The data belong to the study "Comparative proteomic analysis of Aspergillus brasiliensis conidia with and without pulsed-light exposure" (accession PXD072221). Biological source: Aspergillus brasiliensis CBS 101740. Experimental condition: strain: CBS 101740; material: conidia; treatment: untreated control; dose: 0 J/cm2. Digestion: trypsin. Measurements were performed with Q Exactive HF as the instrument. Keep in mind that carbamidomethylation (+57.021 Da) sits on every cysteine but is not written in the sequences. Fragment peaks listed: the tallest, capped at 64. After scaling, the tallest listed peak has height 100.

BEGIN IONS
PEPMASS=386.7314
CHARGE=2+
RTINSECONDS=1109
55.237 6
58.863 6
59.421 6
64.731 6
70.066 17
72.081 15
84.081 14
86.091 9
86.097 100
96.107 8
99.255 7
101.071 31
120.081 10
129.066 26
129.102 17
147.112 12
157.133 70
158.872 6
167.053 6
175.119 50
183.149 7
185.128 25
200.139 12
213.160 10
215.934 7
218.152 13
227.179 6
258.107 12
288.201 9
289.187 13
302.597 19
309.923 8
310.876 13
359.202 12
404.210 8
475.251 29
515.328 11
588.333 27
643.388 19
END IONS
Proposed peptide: ALIADAAK, probability 99%
Molecular formula: C34H61N9O11; Monoisotopic mass: 771.4491 Da; Mass error: -1.0 ppm; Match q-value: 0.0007; Taxon: Aspergillus brasiliensis; Measured neutral mass: 771.448 Da; Order taken from the database: A1-L2
Explained peaks: 86.097 L/I immonium; 157.133 a2; 475.251 y5; 588.333 y6; 185.128 b2; 129.102 y1-H2O; 84.081 K-NH3 immonium; 218.152 y2; 289.187 y3; 258.107 int(ADA); 200.139 y2-H2O; 147.112 y1; 404.210 y4